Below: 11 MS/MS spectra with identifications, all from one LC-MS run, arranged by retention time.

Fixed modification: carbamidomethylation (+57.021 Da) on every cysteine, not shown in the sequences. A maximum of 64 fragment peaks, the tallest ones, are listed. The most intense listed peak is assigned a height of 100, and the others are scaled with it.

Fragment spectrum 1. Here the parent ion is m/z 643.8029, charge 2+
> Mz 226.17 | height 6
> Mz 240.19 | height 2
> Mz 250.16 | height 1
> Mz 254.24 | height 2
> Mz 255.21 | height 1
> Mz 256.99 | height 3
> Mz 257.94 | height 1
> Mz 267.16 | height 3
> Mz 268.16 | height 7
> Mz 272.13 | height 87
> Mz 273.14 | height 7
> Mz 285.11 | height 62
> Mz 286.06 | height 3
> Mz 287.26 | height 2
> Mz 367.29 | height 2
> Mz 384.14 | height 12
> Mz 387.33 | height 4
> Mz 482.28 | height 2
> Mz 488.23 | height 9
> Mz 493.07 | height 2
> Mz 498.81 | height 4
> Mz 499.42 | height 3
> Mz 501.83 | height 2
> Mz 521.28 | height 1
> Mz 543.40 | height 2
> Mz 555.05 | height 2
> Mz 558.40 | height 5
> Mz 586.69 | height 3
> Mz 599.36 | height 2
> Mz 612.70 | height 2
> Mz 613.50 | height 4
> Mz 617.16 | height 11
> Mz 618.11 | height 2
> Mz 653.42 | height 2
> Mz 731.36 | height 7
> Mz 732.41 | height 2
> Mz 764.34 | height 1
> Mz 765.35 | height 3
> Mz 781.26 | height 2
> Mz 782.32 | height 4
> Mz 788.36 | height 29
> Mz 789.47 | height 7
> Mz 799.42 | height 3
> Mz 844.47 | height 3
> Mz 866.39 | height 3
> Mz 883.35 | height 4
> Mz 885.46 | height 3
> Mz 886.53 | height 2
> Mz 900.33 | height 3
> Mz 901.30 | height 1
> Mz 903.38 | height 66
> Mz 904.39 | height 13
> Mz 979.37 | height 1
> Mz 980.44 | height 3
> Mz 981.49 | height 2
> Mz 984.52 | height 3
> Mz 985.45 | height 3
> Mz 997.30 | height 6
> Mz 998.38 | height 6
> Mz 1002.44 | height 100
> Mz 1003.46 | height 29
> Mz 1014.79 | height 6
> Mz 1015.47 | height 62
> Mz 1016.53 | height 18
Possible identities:
1. NGIVDGNETDPR (0.99)
Theoretical neutral mass: 1285.5899 Da
Annotated peaks: {"272.13": "y(2)", "387.33": "y(3)", "488.23": "y(4)", "617.16": "y(5)", "731.36": "y(6)", "788.36": "y(7)", "903.38": "y(8)", "1002.44": "y(9)", "558.40": "y(10)^2", "285.11": "b(3)", "384.14": "b(4)", "799.42": "b(8)", "900.33": "b(9)", "1015.47": "b(10)", "885.46": "y(8)-H2O", "984.52": "y(9)-H2O", "985.45": "y(9)-NH3", "267.16": "b(3)-H2O", "268.16": "b(3)-NH3", "367.29": "b(4)-NH3", "781.26": "b(8)-H2O", "782.32": "b(8)-NH3", "883.35": "b(9)-NH3", "998.38": "b(10)-NH3", "618.11": "y(5) isotope", "732.41": "y(6) isotope", "789.47": "y(7) isotope", "886.53": "y(8)-H2O isotope", "901.30": "b(9) isotope", "904.39": "y(8) isotope", "1003.46": "y(9) isotope", "1016.53": "b(10) isotope"}

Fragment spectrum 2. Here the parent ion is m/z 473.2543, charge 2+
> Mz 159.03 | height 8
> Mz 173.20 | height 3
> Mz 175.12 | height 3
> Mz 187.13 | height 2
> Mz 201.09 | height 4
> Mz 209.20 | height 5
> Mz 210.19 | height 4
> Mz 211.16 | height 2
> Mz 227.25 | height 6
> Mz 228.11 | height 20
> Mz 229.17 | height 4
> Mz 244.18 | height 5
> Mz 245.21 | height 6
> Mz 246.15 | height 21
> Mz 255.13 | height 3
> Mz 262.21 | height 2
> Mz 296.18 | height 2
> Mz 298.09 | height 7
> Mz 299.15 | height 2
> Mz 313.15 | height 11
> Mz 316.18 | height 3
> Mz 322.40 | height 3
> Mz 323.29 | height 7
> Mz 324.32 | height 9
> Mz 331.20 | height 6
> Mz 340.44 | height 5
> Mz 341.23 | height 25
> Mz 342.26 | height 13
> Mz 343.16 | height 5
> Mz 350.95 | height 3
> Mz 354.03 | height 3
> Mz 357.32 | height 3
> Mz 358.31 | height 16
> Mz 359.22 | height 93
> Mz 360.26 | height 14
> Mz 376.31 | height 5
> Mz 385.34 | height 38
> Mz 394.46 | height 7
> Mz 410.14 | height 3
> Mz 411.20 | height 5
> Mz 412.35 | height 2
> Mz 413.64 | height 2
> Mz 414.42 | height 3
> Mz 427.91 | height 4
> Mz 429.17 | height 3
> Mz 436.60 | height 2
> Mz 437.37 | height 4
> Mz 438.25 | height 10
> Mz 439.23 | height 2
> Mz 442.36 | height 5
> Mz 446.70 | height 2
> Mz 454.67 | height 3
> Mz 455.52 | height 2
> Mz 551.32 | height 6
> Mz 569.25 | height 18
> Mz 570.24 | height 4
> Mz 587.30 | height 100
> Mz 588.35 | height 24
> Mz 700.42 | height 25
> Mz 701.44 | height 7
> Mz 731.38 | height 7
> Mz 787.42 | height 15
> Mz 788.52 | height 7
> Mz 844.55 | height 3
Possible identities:
1. TGSLDLPSR (0.99)
Theoretical neutral mass: 944.4927 Da
Annotated peaks: {"175.12": "y(1)", "262.21": "y(2)", "587.30": "y(5)", "700.42": "y(6)", "787.42": "y(7)", "844.55": "y(8)", "159.03": "b(2)", "246.15": "b(3)", "244.18": "y(2)-H2O", "245.21": "y(2)-NH3", "385.34": "y(7)-H2O^2", "228.11": "b(3)-H2O", "569.25": "b(6)-H2O", "331.20": "a(4)", "341.23": "b(4)-H2O or y(3)-H2O", "359.22": "y(3) or b(4)", "570.24": "b(6)-H2O isotope", "588.35": "y(5) isotope", "701.44": "y(6) isotope", "788.52": "y(7) isotope"}

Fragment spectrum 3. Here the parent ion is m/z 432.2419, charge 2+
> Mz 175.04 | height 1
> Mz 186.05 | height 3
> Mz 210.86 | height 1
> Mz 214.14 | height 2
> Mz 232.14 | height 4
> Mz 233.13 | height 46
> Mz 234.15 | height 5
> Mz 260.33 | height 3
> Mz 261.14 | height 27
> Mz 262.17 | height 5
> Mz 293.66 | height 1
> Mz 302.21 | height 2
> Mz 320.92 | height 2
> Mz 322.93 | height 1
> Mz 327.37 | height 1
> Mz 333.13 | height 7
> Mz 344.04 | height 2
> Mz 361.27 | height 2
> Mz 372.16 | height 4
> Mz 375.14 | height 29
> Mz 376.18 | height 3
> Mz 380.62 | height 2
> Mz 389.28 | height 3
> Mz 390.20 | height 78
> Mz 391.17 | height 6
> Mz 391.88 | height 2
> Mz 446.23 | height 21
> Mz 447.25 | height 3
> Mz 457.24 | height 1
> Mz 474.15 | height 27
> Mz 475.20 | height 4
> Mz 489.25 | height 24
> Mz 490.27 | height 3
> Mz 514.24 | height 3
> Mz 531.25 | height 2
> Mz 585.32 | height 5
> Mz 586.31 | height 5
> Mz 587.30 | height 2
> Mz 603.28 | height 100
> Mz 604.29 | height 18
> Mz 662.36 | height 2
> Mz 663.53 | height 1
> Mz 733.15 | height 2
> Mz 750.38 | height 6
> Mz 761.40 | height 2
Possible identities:
1. LFNVGTGR (0.99)
Theoretical neutral mass: 862.4661 Da
Annotated peaks: {"232.14": "y(2)", "333.13": "y(3)", "390.20": "y(4)", "489.25": "y(5)", "603.28": "y(6)", "750.38": "y(7)", "261.14": "b(2)", "375.14": "b(3)", "474.15": "b(4)", "531.25": "b(5)", "214.14": "y(2)-H2O", "372.16": "y(4)-H2O", "585.32": "y(6)-H2O", "586.31": "y(6)-NH3", "514.24": "b(5)-NH3", "233.13": "a(2)", "446.23": "a(4)", "376.18": "b(3) isotope", "391.17": "y(4) isotope", "475.20": "b(4) isotope", "490.27": "y(5) isotope", "587.30": "y(6)-NH3 isotope", "604.29": "y(6) isotope"}

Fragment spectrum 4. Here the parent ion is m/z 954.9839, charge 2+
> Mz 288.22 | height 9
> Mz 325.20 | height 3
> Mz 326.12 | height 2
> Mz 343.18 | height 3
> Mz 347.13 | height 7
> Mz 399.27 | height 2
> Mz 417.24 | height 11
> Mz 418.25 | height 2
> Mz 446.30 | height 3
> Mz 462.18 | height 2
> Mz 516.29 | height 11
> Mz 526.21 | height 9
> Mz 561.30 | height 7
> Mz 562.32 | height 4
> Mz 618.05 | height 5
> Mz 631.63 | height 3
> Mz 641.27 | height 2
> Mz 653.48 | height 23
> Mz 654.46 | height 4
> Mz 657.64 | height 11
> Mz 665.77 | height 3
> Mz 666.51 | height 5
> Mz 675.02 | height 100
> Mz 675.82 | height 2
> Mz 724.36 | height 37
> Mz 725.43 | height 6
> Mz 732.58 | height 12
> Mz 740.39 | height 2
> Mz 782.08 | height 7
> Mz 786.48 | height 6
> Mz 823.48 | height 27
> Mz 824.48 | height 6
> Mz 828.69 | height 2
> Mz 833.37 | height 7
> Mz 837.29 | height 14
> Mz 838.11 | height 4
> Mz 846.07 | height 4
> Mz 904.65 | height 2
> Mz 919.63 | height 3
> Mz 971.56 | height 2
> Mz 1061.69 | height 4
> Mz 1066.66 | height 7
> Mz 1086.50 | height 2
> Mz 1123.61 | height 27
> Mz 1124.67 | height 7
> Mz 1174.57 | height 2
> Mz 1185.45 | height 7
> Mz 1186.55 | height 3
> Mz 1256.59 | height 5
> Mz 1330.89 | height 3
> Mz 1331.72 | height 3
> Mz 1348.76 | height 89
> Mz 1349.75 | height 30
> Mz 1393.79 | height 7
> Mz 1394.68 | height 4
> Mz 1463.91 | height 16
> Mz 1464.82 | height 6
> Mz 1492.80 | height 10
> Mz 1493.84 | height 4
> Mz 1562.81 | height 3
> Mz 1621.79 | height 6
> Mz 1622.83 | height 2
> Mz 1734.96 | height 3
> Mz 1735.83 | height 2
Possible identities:
1. AFQVDPQGQDVAHVEIR (0.99)
Theoretical neutral mass: 1907.9490 Da
Annotated peaks: {"288.22": "y(2)", "417.24": "y(3)", "516.29": "y(4)", "653.48": "y(5)", "724.36": "y(6)", "823.48": "y(7)", "1066.66": "y(9)", "1123.61": "y(10)", "1348.76": "y(12)", "675.02": "y(12)^2", "1463.91": "y(13)", "732.58": "y(13)^2", "1562.81": "y(14)", "782.08": "y(14)^2", "846.07": "y(15)^2", "919.63": "y(16)^2", "347.13": "b(3)", "446.30": "b(4)", "561.30": "b(5)", "786.48": "b(7)", "971.56": "b(9)", "1086.50": "b(10)", "1185.45": "b(11)", "1256.59": "b(12)", "1393.79": "b(13)", "1492.80": "b(14)", "1621.79": "b(15)", "1734.96": "b(16)", "399.27": "y(3)-H2O", "1331.72": "y(12)-NH3", "837.29": "y(15)-H2O^2", "641.27": "b(6)-NH3", "654.46": "y(5) isotope", "725.43": "y(6) isotope", "824.48": "y(7) isotope", "1124.67": "y(10) isotope", "1186.55": "b(11) isotope", "1349.75": "y(12) isotope", "1394.68": "b(13) isotope", "1493.84": "b(14) isotope", "1622.83": "b(15) isotope", "1735.83": "b(16) isotope"}

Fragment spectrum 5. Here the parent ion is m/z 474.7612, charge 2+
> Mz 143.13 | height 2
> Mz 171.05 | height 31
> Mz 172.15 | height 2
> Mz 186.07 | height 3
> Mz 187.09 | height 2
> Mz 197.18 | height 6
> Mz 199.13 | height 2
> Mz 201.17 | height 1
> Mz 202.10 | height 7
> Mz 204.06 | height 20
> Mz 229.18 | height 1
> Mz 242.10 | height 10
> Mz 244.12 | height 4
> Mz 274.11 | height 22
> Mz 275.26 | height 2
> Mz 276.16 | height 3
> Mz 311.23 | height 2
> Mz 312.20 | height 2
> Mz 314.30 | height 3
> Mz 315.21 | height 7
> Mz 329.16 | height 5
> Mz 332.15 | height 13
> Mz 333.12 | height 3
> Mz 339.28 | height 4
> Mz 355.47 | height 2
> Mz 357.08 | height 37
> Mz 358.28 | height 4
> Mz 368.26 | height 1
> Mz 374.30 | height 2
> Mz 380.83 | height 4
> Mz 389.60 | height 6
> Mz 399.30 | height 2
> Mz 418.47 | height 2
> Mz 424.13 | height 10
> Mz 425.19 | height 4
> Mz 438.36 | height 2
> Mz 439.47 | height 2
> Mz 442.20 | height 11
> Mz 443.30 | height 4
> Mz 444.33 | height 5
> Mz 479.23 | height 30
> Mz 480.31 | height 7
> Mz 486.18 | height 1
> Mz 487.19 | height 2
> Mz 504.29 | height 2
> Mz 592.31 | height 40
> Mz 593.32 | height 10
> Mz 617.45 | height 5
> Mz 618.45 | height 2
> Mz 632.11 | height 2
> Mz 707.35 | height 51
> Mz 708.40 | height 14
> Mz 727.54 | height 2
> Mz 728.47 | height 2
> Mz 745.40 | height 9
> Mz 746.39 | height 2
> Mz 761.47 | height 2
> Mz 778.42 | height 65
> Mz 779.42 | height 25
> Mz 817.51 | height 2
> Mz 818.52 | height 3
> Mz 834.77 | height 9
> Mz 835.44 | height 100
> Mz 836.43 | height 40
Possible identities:
1. IGADLFQGK (0.99)
Theoretical neutral mass: 947.5076 Da
Annotated peaks: {"204.06": "y(2)", "332.15": "y(3)", "479.23": "y(4)", "592.31": "y(5)", "707.35": "y(6)", "778.42": "y(7)", "835.44": "y(8)", "171.05": "b(2)", "242.10": "b(3)", "357.08": "b(4)", "617.45": "b(6)", "745.40": "b(7)", "186.07": "y(2)-H2O", "315.21": "y(3)-NH3", "339.28": "b(4)-H2O", "728.47": "b(7)-NH3", "143.13": "a(2)", "329.16": "a(4)", "442.20": "a(5)", "480.31": "y(4) isotope", "593.32": "y(5) isotope", "618.45": "b(6) isotope", "708.40": "y(6) isotope", "746.39": "b(7) isotope", "779.42": "y(7) isotope", "836.43": "y(8) isotope"}

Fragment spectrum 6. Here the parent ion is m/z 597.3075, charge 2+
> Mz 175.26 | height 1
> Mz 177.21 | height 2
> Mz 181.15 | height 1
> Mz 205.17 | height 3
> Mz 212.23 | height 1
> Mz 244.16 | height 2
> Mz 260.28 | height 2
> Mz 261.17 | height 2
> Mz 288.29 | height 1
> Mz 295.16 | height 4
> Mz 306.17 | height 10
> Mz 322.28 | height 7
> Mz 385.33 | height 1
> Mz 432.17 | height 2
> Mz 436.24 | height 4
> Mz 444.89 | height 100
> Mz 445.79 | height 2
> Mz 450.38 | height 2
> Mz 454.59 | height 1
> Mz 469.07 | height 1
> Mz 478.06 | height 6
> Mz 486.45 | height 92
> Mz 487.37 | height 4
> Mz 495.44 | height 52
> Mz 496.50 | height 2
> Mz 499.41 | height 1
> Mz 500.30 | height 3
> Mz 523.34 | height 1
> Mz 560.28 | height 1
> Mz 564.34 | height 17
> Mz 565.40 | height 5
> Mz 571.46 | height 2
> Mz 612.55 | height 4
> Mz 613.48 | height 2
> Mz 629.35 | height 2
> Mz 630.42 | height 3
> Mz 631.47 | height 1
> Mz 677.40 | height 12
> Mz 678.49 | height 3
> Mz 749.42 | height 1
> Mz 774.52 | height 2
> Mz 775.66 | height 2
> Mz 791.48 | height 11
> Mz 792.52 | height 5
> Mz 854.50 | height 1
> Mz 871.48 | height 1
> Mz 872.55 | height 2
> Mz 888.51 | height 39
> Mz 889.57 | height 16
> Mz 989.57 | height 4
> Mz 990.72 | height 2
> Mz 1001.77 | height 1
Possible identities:
1. GFTPNINQFR (0.99)
Theoretical neutral mass: 1192.5989 Da
Annotated peaks: {"322.28": "y(2)", "450.38": "y(3)", "564.34": "y(4)", "677.40": "y(5)", "791.48": "y(6)", "888.51": "y(7)", "444.89": "y(7)^2", "989.57": "y(8)", "495.44": "y(8)^2", "205.17": "b(2)", "306.17": "b(3)", "630.42": "b(6)", "486.45": "y(8)-H2O^2", "500.30": "b(5)-NH3", "177.21": "a(2)", "565.40": "y(4) isotope", "631.47": "b(6) isotope", "678.49": "y(5) isotope", "792.52": "y(6) isotope", "889.57": "y(7) isotope", "990.72": "y(8) isotope"}

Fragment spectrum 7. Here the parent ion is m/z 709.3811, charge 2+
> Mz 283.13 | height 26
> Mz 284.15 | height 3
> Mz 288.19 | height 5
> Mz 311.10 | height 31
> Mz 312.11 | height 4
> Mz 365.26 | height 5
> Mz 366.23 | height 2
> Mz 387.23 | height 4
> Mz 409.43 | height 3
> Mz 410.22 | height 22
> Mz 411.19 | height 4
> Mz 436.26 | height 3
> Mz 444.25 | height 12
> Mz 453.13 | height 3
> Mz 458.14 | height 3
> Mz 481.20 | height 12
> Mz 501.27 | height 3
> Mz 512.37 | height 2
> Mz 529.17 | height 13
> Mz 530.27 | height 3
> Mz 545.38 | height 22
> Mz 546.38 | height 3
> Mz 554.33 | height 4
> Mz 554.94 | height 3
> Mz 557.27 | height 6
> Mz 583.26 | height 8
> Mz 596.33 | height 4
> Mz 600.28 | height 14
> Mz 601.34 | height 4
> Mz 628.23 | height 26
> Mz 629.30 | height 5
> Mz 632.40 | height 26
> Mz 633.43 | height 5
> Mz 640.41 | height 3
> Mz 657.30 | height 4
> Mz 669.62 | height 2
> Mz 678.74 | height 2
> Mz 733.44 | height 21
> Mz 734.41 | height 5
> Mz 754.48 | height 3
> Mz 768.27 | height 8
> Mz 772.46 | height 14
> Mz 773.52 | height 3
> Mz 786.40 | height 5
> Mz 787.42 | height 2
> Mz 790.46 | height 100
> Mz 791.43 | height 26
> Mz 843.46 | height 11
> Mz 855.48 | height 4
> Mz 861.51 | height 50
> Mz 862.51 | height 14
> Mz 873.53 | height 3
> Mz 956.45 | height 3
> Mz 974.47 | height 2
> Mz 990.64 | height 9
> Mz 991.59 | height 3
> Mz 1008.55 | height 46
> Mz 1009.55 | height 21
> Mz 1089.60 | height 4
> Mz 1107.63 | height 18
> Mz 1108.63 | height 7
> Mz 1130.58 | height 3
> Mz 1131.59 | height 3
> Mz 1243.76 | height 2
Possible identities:
1. FYVFAGTSTGVLR (0.99)
Theoretical neutral mass: 1416.7402 Da
Annotated peaks: {"288.19": "y(2)", "387.23": "y(3)", "444.25": "y(4)", "545.38": "y(5)", "632.40": "y(6)", "733.44": "y(7)", "790.46": "y(8)", "861.51": "y(9)", "1008.55": "y(10)", "1107.63": "y(11)", "554.33": "y(11)^2", "311.10": "b(2)", "410.22": "b(3)", "557.27": "b(4)", "628.23": "b(5)", "786.40": "b(7)", "873.53": "b(8)", "974.47": "b(9)", "1130.58": "b(11)", "1243.76": "b(12)", "772.46": "y(8)-H2O", "843.46": "y(9)-H2O", "990.64": "y(10)-H2O", "1089.60": "y(11)-H2O", "855.48": "b(8)-H2O", "956.45": "b(9)-H2O", "283.13": "a(2)", "529.17": "a(4)", "600.28": "a(5)", "411.19": "b(3) isotope", "546.38": "y(5) isotope", "629.30": "b(5) isotope", "633.43": "y(6) isotope", "734.41": "y(7) isotope", "787.42": "b(7) isotope", "791.43": "y(8) isotope", "862.51": "y(9) isotope", "1009.55": "y(10) isotope", "1108.63": "y(11) isotope"}

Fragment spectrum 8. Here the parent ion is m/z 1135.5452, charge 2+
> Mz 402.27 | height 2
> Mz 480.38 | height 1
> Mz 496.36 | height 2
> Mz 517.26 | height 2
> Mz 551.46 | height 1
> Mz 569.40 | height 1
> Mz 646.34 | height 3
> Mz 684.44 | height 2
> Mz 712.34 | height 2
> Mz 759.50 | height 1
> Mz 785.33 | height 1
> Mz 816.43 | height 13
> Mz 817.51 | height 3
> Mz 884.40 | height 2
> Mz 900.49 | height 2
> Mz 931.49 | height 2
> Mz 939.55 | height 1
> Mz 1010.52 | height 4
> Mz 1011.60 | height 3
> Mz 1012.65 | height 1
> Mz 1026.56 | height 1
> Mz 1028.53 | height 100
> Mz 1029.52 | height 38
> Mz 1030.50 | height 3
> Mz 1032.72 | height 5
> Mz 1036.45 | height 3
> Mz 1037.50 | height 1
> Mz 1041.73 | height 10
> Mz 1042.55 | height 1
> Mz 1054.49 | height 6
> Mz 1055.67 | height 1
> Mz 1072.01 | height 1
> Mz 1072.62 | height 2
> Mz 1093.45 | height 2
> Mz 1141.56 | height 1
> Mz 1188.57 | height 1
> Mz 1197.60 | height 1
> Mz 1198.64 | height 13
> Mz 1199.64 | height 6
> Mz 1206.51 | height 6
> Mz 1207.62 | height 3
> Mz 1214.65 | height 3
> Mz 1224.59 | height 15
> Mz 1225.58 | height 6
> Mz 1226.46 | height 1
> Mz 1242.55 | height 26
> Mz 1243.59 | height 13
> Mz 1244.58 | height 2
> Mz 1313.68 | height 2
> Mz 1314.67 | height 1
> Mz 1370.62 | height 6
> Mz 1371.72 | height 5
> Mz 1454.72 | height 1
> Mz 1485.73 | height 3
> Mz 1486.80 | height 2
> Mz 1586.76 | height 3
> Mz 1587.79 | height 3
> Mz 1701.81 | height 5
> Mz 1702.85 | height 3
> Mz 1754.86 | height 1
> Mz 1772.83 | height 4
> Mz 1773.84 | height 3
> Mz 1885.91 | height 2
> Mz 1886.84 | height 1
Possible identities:
1. TSPVLADTDGDGIPDGLEDLNR (0.99)
Theoretical neutral mass: 2269.0710 Da
Annotated peaks: {"402.27": "y(3)", "517.26": "y(4)", "646.34": "y(5)", "816.43": "y(7)", "931.49": "y(8)", "1028.53": "y(9)", "1198.64": "y(11)", "1370.62": "y(13)", "1485.73": "y(14)", "1586.76": "y(15)", "1701.81": "y(16)", "1772.83": "y(17)", "1041.73": "y(20)^2", "569.40": "b(6)", "684.44": "b(7)", "900.49": "b(9)", "1072.62": "b(11)", "1242.55": "b(13)", "1454.72": "b(15)", "1010.52": "y(9)-H2O", "1032.72": "y(20)-H2O^2", "1054.49": "b(11)-H2O", "1224.59": "b(13)-H2O", "1214.65": "a(13)", "817.51": "y(7) isotope", "1029.52": "y(9) isotope", "1055.67": "b(11)-H2O isotope", "1199.64": "y(11) isotope", "1225.58": "b(13)-H2O isotope", "1243.59": "b(13) isotope", "1371.72": "y(13) isotope", "1486.80": "y(14) isotope", "1587.79": "y(15) isotope", "1702.85": "y(16) isotope", "1773.84": "y(17) isotope"}

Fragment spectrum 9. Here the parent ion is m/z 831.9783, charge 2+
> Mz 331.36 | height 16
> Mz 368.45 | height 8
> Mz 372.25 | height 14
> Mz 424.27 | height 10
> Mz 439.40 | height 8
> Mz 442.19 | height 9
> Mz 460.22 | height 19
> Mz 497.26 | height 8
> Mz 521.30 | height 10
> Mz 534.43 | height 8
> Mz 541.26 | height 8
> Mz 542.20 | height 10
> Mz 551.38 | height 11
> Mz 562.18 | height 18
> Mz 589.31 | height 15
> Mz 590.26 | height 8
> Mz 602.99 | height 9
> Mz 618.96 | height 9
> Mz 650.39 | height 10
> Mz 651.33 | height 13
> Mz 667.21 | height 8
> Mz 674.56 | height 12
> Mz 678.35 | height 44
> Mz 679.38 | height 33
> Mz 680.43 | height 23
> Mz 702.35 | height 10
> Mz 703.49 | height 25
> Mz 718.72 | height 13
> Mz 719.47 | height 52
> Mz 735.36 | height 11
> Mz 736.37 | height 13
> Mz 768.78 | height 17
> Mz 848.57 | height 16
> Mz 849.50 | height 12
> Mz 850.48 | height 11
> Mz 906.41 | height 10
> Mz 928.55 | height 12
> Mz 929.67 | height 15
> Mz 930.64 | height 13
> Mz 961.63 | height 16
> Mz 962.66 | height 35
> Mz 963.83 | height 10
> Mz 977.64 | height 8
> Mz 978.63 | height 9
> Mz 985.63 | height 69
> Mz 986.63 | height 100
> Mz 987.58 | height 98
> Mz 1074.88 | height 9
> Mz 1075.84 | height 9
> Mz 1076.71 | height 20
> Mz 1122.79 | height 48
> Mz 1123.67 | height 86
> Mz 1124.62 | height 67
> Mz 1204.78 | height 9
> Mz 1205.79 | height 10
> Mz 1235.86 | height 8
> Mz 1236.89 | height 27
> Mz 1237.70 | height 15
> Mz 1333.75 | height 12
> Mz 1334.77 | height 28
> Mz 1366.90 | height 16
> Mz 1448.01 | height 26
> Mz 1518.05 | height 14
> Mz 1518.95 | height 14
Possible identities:
1. AGVAELHGLLLEELAK (0.99)
Theoretical neutral mass: 1661.9352 Da
Annotated peaks: {"331.36": "y(3)", "460.22": "y(4)", "589.31": "y(5)", "702.35": "y(6)", "928.55": "y(8)", "985.63": "y(9)", "1122.79": "y(10)", "562.18": "y(10)^2", "1235.86": "y(11)", "718.72": "y(13)^2", "541.26": "b(6)", "678.35": "b(7)", "735.36": "b(8)", "368.45": "b(8)^2", "848.57": "b(9)", "961.63": "b(10)", "1074.88": "b(11)", "650.39": "a(7)", "590.26": "y(5) isotope"}

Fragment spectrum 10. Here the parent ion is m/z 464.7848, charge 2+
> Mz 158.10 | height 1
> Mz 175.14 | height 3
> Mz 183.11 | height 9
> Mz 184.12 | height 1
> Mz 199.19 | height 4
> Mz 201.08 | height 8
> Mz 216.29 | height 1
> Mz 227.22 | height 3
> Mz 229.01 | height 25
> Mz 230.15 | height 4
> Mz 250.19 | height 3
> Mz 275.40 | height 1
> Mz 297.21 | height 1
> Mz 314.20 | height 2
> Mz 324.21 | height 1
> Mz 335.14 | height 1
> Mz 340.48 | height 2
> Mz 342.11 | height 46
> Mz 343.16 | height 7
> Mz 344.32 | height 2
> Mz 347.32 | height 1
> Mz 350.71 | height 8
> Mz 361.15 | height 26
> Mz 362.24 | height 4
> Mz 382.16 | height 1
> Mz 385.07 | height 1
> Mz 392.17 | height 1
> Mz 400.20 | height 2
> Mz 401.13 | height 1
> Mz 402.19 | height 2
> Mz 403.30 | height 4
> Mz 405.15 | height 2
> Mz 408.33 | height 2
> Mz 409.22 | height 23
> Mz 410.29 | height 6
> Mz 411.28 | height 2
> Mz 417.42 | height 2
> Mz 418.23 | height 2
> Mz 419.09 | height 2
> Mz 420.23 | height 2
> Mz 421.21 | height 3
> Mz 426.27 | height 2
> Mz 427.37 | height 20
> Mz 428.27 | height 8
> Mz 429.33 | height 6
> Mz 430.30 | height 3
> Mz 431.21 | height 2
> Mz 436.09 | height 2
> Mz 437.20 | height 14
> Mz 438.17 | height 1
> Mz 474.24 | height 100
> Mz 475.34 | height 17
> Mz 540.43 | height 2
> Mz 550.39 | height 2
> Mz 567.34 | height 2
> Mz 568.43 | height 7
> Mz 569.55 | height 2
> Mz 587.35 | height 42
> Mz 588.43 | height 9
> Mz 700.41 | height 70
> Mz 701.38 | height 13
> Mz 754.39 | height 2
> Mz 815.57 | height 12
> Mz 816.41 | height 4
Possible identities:
1. IDLILWR (0.99)
Theoretical neutral mass: 927.5542 Da
Annotated peaks: {"175.14": "y(1)", "361.15": "y(2)", "474.24": "y(3)", "587.35": "y(4)", "700.41": "y(5)", "350.71": "y(5)^2", "815.57": "y(6)", "229.01": "b(2)", "342.11": "b(3)", "568.43": "b(5)", "437.20": "b(4)-H2O", "550.39": "b(5)-H2O", "201.08": "a(2)", "362.24": "y(2) isotope", "438.17": "b(4)-H2O isotope", "475.34": "y(3) isotope", "569.55": "b(5) isotope", "588.43": "y(4) isotope", "701.38": "y(5) isotope", "816.41": "y(6) isotope"}

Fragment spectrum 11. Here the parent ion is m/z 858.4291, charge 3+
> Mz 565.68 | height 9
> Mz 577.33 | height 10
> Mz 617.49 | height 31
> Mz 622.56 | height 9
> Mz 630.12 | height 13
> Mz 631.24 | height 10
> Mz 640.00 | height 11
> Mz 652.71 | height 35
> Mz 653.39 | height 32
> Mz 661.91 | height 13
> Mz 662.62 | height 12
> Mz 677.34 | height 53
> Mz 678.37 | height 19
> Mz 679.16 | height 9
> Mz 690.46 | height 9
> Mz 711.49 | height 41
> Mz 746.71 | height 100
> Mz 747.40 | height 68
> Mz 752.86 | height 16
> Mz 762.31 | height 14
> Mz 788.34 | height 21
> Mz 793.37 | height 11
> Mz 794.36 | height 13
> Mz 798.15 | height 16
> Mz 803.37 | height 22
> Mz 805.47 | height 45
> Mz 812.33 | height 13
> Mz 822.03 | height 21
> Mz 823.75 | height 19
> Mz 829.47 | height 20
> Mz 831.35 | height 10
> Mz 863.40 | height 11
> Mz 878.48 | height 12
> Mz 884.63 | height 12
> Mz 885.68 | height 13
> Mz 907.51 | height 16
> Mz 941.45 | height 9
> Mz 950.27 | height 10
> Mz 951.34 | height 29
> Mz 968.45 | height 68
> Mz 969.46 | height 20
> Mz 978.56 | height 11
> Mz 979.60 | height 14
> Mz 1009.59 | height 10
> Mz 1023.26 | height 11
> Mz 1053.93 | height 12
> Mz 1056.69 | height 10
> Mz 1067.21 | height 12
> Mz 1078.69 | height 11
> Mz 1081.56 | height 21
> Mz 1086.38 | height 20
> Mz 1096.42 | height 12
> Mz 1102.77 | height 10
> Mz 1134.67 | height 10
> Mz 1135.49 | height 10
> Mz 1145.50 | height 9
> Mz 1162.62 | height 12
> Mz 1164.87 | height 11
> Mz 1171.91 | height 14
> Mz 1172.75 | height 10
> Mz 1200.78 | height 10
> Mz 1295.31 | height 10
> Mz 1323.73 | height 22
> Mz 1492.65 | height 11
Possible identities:
1. IGAAGFLTGTQFSAVALYQNEDSGR (0.90)
Theoretical neutral mass: 2572.2558 Da
Annotated peaks: {"677.34": "y(6)", "805.47": "y(7)", "968.45": "y(8)", "1081.56": "y(9)", "1102.77": "y(20)^2", "711.49": "b(15)^2", "746.71": "b(16)^2", "1171.91": "b(23)^2", "617.49": "b(13)-H2O^2", "1162.62": "b(23)-H2O^2", "661.91": "y(12)^2 or b(14)^2", "788.34": "y(7)-NH3 or b(9)", "678.37": "y(6) isotope", "969.46": "y(8) isotope"}

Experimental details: The sample: organism: Microcoleus autumnalis (Phormidium autumnale); material: cell envelope. Proteins were proteolysed with trypsin. Fragmentation was carried out by CID, with LTQ Orbitrap Elite as the instrument. MS2 resolution: low (0.5 m/z tolerance).